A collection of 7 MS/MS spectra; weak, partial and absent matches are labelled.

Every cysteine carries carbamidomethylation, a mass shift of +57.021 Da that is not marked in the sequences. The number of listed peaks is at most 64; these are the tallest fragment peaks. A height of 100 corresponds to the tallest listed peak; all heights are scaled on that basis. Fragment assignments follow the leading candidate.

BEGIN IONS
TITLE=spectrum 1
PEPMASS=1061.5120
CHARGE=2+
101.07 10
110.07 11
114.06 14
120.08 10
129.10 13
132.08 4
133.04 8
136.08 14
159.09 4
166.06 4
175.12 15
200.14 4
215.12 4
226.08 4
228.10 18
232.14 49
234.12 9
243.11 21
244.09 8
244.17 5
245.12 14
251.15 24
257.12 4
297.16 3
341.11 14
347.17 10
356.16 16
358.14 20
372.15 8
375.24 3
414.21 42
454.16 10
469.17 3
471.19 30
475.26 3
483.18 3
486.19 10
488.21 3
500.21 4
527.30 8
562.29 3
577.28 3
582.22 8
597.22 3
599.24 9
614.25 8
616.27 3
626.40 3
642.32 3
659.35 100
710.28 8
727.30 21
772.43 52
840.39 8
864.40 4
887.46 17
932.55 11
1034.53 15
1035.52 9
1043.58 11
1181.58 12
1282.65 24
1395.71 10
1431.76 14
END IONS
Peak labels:
m/z 659.35: y6
m/z 772.43: y7
m/z 232.14: y2
m/z 471.19: b4
m/z 1282.65: y11
m/z 727.30: b6
m/z 243.11: internal NQ
m/z 358.14: internal NQD
m/z 228.10: b2
m/z 887.46: y8
m/z 356.16: b3
m/z 1034.53: y9
m/z 175.12: y1
m/z 114.06: b1
m/z 1181.58: y10
m/z 1395.71: y12
m/z 120.08: immonium F
m/z 347.17: y3
m/z 101.07: immonium Q
m/z 454.16: b4-NH3
m/z 599.24: b5
m/z 840.39: b7
m/z 710.28: b6-NH3
m/z 244.09: internal QD
m/z 582.22: b5-NH3
m/z 372.15: internal QDQ
m/z 257.12: internal QQ
m/z 500.21: internal QDQQ
m/z 215.12: y2-NH3
m/z 642.32: y6-NH3
m/z 562.29: y5
m/z 475.26: y4
Sequence: [Acetyl]-ANQDQQITFFDIPSKDGR (0.99)

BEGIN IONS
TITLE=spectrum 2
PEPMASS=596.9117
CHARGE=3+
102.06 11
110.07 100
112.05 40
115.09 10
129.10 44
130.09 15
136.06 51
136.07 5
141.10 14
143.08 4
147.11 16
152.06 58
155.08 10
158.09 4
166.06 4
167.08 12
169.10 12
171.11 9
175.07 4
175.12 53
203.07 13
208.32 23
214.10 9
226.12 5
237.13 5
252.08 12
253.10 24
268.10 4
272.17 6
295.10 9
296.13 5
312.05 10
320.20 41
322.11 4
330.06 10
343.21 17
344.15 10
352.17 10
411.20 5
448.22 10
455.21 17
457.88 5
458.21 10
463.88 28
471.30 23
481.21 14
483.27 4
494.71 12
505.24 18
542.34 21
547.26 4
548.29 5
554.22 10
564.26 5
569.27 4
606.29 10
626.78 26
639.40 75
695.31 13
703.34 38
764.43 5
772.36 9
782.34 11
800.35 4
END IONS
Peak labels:
m/z 110.07: immonium H
m/z 175.12: y1
m/z 703.34: y7
m/z 626.78: y12-H3PO4++
m/z 505.24: y5
m/z 455.21: y9-H3PO4++
m/z 481.21: internal HDID
m/z 203.07: b2
m/z 695.31: y13-H3PO4++
m/z 494.71: b9-H3PO4++
m/z 782.34: b7
m/z 352.17: y7++
m/z 606.29: y6
m/z 554.22: b5
m/z 448.22: y4
m/z 772.36: y8-H3PO4
m/z 564.26: p-H3PO4+++
m/z 569.27: y11-H3PO4++
m/z 158.09: y1-NH3
m/z 175.07: a2
Sequence: SDVHDIDHS[Phospho]PTGSADR (0.99)

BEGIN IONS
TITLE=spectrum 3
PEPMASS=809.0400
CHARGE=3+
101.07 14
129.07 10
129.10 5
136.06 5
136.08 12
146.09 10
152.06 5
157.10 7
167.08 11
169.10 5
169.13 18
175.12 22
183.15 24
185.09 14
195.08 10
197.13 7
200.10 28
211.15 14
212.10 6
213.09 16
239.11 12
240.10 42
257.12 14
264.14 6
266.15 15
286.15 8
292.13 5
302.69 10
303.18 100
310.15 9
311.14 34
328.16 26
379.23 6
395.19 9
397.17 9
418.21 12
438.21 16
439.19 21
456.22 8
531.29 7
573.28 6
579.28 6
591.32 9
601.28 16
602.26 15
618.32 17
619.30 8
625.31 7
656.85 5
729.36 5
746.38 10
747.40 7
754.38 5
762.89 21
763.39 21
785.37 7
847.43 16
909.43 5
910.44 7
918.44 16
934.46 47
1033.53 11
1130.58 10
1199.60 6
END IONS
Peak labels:
m/z 303.18: y2
m/z 934.46: y8
m/z 240.10: b2-NH3
m/z 311.14: b3-NH3
m/z 200.10: internal QA
m/z 328.16: b3
m/z 175.12: y1
m/z 439.19: b4-NH3
m/z 763.39: y14-H3PO4++ 13C
m/z 762.89: y14-H3PO4++
m/z 169.13: internal PV-CO
m/z 618.32: y5
m/z 847.43: y7
m/z 438.21: b4-H2O
m/z 601.28: b5-H2O
m/z 213.09: internal PD
m/z 266.15: y4++
m/z 602.26: b5-NH3
m/z 185.09: internal PS
m/z 257.12: b2
m/z 101.07: a1
m/z 418.21: y3
m/z 239.11: b2-H2O
m/z 136.08: immonium Y
m/z 167.08: internal PS-H2O
m/z 1033.53: y9
m/z 1130.58: y10
m/z 746.38: y6
m/z 310.15: b3-H2O
m/z 397.17: internal PSPD
m/z 286.15: y2-NH3
m/z 456.22: b4
m/z 157.10: internal PS-CO
m/z 531.29: y4
m/z 785.37: b7-H2O
m/z 197.13: internal PV
m/z 1199.60: y11-H3PO4
m/z 264.14: internal QY-CO
m/z 656.85: y12-H3PO4++
m/z 292.13: internal QY
Sequence: QQAQYPSPDIS[Phospho]PVSTQSIDQR (0.98)

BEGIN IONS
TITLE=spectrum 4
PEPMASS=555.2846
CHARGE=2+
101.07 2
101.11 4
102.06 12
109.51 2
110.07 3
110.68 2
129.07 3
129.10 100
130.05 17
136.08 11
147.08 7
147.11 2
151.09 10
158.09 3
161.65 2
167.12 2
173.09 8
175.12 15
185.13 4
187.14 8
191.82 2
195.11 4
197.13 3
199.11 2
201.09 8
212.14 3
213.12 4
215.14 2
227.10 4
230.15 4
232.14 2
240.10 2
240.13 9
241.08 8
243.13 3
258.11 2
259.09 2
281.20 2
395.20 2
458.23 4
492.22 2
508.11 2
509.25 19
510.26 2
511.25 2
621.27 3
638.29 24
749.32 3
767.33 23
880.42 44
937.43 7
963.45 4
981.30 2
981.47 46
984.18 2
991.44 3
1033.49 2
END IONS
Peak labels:
m/z 981.47: y8
m/z 880.42: y7
m/z 638.29: y5
m/z 767.33: y6
m/z 509.25: y4
m/z 175.12: y1
m/z 102.06: immonium E
m/z 136.08: immonium Y
m/z 187.14: internal TL-CO
m/z 241.08: internal EE-H2O
m/z 963.45: y8-H2O
m/z 101.11: a1
m/z 230.15: b2
m/z 213.12: b2-NH3
m/z 243.13: internal LE
m/z 158.09: y1-NH3
m/z 212.14: b2-H2O
m/z 749.32: y6-H2O
m/z 197.13: internal TL-H2O
m/z 492.22: y4-NH3
m/z 215.14: internal TL
m/z 395.20: y3
m/z 259.09: internal EE
m/z 232.14: y2
Sequence: KTLEENYGR (0.99)

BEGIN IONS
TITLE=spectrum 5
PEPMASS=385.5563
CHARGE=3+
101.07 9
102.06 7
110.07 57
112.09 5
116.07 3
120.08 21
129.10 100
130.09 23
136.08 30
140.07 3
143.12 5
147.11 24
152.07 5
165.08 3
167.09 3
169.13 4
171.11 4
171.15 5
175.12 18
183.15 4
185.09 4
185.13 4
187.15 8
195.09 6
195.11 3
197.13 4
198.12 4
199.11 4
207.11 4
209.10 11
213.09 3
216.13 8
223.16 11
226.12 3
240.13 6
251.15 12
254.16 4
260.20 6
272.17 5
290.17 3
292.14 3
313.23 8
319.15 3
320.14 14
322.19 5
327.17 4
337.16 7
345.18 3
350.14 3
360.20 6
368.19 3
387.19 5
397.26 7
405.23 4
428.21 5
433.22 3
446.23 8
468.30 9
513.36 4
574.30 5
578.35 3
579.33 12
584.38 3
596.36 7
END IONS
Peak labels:
m/z 129.10: y1-H2O
m/z 110.07: immonium H
m/z 147.11: y1
m/z 130.09: y1-NH3
m/z 579.33: y5-NH3
m/z 468.30: y4
m/z 101.07: immonium Q
m/z 446.23: b4
m/z 216.13: b2
m/z 102.06: immonium E
m/z 337.16: internal QAH
m/z 397.26: y3
m/z 596.36: y5
m/z 260.20: y2
m/z 322.19: internal AHI
m/z 428.21: b4-H2O
m/z 198.12: b2-H2O
m/z 327.17: b3-H2O
m/z 199.11: b2-NH3
m/z 290.17: y5-NH3++
m/z 345.18: b3
Sequence: SKETIQAHIK (0.99)

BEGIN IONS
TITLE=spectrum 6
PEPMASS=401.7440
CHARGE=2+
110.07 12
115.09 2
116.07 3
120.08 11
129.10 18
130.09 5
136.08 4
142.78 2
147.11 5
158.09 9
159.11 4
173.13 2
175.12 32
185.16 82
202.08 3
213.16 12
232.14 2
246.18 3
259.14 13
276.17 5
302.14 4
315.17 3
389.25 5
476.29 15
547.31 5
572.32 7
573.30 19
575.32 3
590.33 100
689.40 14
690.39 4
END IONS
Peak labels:
m/z 590.33: y5
m/z 185.16: a2
m/z 175.12: y1
m/z 573.30: y5-NH3
m/z 476.29: y4
m/z 689.40: y6
m/z 259.14: y2-NH3
m/z 213.16: b2
m/z 158.09: y1-NH3
m/z 572.32: y5-H2O
m/z 389.25: y3
m/z 276.17: y2
m/z 202.08: internal NS
m/z 315.17: internal NSI
Sequence: LVNSITR (0.99)

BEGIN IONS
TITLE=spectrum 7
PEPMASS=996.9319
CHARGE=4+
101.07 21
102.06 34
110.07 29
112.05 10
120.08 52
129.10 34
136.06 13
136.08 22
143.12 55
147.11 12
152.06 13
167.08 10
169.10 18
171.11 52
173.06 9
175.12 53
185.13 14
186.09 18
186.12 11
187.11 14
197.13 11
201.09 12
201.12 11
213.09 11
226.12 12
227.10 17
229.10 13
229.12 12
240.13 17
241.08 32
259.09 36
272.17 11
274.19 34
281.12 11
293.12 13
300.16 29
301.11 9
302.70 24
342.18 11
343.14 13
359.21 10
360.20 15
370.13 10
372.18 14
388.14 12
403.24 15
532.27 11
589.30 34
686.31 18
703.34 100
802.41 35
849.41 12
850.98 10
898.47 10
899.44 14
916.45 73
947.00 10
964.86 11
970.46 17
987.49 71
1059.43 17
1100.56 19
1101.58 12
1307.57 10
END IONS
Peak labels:
m/z 703.34: y6
m/z 916.45: y8
m/z 987.49: y9
m/z 143.12: a2
m/z 175.12: y1
m/z 171.11: b2
m/z 259.09: internal EE
m/z 802.41: y7
m/z 102.06: immonium E
m/z 274.19: y2
m/z 589.30: y5
m/z 241.08: internal EE-H2O
m/z 110.07: immonium H
m/z 300.16: b3
m/z 136.08: immonium Y
m/z 1100.56: y10
m/z 186.09: internal AN
m/z 686.31: y6-NH3
m/z 970.46: y9-NH3
m/z 372.18: internal EEL
m/z 185.13: internal LA
m/z 293.12: internal YE
m/z 388.14: internal EEE
m/z 201.09: internal EA
m/z 229.12: internal EV
m/z 849.41: b8
m/z 213.09: internal DP
m/z 201.12: internal EV-CO
m/z 532.27: y4
m/z 370.13: internal EEE-H2O
m/z 301.11: internal NGE
m/z 173.06: internal GD
Sequence: GLEASYEVLGDPS[Phospho]HSEATSGSEDVEEELANVNGEEVR (0.20); else GLEASYEVLGDPSHS[Phospho]EATSGSEDVEEELANVNGEEVR (0.20); else GLEASYEVLGDPSHSEATS[Phospho]GSEDVEEELANVNGEEVR (0.15); else GLEASYEVLGDPSHSEATSGS[Phospho]EDVEEELANVNGEEVR (0.10)

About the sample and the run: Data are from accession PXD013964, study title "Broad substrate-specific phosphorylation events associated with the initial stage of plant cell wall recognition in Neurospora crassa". The biological material was derived from Neurospora crassa. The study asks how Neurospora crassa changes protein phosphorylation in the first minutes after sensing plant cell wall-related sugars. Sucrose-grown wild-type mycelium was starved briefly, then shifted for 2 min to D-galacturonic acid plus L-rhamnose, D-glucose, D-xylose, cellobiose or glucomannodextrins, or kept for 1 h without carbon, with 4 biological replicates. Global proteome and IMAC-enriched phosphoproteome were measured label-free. Proteins were proteolysed with trypsin. Spectrometer: Q Exactive.